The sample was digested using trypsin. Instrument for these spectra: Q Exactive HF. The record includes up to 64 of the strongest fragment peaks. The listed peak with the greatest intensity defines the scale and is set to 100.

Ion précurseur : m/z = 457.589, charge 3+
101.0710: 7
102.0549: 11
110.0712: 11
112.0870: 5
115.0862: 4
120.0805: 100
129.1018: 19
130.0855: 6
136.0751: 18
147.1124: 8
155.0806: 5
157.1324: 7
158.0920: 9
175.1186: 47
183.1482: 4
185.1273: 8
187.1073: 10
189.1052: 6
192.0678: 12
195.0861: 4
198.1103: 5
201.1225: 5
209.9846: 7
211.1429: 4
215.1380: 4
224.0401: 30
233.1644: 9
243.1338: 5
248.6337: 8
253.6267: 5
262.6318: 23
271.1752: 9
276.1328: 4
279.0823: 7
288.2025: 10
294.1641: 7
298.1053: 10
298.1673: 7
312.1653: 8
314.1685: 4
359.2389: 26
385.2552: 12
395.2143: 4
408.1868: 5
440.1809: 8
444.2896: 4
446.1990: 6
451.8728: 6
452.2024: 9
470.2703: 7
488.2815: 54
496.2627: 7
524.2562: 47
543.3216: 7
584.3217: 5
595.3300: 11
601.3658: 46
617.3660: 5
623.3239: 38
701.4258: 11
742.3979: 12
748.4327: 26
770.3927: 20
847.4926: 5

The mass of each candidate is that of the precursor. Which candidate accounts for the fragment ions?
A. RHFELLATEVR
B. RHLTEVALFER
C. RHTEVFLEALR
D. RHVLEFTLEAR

C
b and y ions matched: 2 for A, 2 for B, 14 for C and 3 for D.

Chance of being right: 99%
Ion assignments:
120.0805  imm. F
488.2815  y4+
524.2562  b4+
175.1186  y1+
601.3658  y5+
623.3239  b5+
748.4327  y6+
359.2389  y3+
262.6318  b4++
770.3927  b6+
742.3979  a6+
110.0712  imm. H
102.0549  imm. E
595.3300  a5+
288.2025  y2+
271.1752  y2-NH3+
158.0920  y1-NH3+
312.1653  b5++
185.1273  internal AL
294.1641  b2+
496.2627  a4+
470.2703  y4-H2O+
157.1324  internal AL-CO
189.1052  b3-H2O++
198.1103  b3++
253.6267  b4-H2O++
243.1338  internal LE
112.0870  imm. R-NH3
395.2143  b3+
215.1380  internal LE-CO
314.1685  internal LEA